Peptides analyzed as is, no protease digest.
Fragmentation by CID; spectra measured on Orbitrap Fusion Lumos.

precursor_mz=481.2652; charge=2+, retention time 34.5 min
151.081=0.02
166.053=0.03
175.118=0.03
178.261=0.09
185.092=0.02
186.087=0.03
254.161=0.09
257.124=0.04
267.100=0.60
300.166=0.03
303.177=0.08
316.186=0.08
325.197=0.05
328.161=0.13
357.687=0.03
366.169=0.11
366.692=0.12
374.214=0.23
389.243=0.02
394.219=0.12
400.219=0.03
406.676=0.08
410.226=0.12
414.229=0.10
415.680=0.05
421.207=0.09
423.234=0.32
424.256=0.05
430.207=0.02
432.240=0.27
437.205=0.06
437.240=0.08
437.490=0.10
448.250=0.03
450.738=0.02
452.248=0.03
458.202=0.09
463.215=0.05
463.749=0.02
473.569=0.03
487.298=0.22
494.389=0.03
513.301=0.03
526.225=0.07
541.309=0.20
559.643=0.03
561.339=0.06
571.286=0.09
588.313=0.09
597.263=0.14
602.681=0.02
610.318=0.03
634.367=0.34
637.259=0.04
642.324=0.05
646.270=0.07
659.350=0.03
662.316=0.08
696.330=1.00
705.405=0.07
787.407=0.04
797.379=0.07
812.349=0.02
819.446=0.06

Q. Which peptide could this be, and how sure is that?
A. AANAFLAQR, 99%

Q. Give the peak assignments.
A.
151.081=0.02 [?]
166.053=0.03 [?]
175.118=0.03 [y1]
178.261=0.09 [?]
185.092=0.02 [?]
186.087=0.03 [?]
254.161=0.09 [?]
257.124=0.04 [b3]
267.100=0.60 [?]
300.166=0.03 [a4]
303.177=0.08 [y2]
316.186=0.08 [?]
325.197=0.05 [?]
328.161=0.13 [b4]
357.687=0.03 [?]
366.169=0.11 [?]
366.692=0.12 [?]
374.214=0.23 [y3]
389.243=0.02 [?]
394.219=0.12 [?]
400.219=0.03 [?]
406.676=0.08 [?]
410.226=0.12 [y7++]
414.229=0.10 [?]
415.680=0.05 [?]
421.207=0.09 [?]
423.234=0.32 [?]
424.256=0.05 [?]
430.207=0.02 [?]
432.240=0.27 [?]
437.205=0.06 [?]
437.240=0.08 [?]
437.490=0.10 [?]
448.250=0.03 [?]
450.738=0.02 [?]
452.248=0.03 [?]
458.202=0.09 [b5-NH3]
463.215=0.05 [?]
463.749=0.02 [?]
473.569=0.03 [?]
487.298=0.22 [y4]
494.389=0.03 [?]
513.301=0.03 [?]
526.225=0.07 [?]
541.309=0.20 [?]
559.643=0.03 [?]
561.339=0.06 [?]
571.286=0.09 [b6-NH3]
588.313=0.09 [b6]
597.263=0.14 [?]
602.681=0.02 [?]
610.318=0.03 [?]
634.367=0.34 [y5]
637.259=0.04 [?]
642.324=0.05 [b7-NH3]
646.270=0.07 [?]
659.350=0.03 [b7]
662.316=0.08 [?]
696.330=1.00 [?]
705.405=0.07 [y6]
787.407=0.04 [b8]
797.379=0.07 [?]
812.349=0.02 [?]
819.446=0.06 [y7]
Probably co-isolated: NADPQAVTM[+15.9949] (2+), giving y1 166.053, b2 186.087, y2 267.100, y3 366.169, y4 437.205, b5 526.225, b6 597.263, y6 662.316, b7 696.330, b8 797.379